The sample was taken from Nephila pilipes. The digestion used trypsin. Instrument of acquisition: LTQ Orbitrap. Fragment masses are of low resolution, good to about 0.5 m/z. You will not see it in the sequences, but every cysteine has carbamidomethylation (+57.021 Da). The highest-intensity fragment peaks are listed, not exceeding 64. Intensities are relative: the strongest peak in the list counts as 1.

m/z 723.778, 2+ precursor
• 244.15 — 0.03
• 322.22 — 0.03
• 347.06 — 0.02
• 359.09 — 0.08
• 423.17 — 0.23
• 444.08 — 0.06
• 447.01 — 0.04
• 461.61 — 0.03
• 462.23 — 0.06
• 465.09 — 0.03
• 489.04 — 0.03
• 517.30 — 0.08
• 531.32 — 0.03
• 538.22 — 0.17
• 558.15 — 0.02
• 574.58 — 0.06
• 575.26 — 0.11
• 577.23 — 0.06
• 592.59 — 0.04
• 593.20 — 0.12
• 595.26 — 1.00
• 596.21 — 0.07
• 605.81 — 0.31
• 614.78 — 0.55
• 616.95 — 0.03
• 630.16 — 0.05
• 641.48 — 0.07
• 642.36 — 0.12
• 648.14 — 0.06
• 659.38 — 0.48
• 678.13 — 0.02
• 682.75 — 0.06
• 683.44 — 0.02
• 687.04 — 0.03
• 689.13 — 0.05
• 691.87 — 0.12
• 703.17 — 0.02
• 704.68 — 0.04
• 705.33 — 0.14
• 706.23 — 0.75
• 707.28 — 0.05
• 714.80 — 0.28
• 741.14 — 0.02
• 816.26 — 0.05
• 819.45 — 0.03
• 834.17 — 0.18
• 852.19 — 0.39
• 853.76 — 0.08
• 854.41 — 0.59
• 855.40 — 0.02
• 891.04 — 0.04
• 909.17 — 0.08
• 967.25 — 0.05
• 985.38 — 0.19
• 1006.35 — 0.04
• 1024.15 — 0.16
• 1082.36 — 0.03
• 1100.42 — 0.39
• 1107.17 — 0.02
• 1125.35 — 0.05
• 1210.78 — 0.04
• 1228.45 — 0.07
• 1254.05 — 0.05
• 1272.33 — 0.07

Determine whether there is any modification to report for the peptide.
Yes. Present: oxidation on M11.

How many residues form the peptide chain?
12 residues long.

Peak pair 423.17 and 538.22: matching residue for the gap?
That is a gap of 115.05, so it matches aspartate (D) (residue mass 115.03).

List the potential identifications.
SMQDMMQGDTM[Oxidation]R (0.99)

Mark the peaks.
m/z 322.22: y2+ +M[Oxidation]R
m/z 423.17: y3+ +T
m/z 538.22: y4+ +D
m/z 595.26: y5+ +G
m/z 854.41: y7+ +MQ
m/z 985.38: y8+ +M
m/z 1100.42: y9+ +D
m/z 1228.45: y10+ +Q
m/z 614.78: y10++
m/z 347.06: b3+ +SMQ
m/z 462.23: b4+ +D
m/z 593.20: b5+ +M
m/z 852.19: b7+ +MQ
m/z 909.17: b8+ +G
m/z 1024.15: b9+ +D
m/z 1125.35: b10+ +T
m/z 1272.33: b11+ +M[Oxidation]
m/z 577.23: y5-H2O+
m/z 705.33: y6-H2O+
m/z 1082.36: y9-H2O+
m/z 605.81: y10-H2O++
m/z 444.08: b4-H2O+
m/z 575.26: b5-H2O+
m/z 834.17: b7-H2O+
m/z 1006.35: b9-H2O+
m/z 706.23: b6-H2O+ or y6-NH3+
m/z 714.80: prec-H2O++
m/z 596.21: y5+ 13C
m/z 855.40: y7+ 13C

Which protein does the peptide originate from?
Major ampullate spidroin 3C variant 1 (MaSp3C1, A0A8X6USJ2), residues 23 to 34.

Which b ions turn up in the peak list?
b3, b4, b5, b7, b8, b9, b10 and b11.

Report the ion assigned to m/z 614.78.
You are looking at y10++ at m/z 614.78, which corresponds to the last 10 residues (QDMMQGDTMR), charge 2+.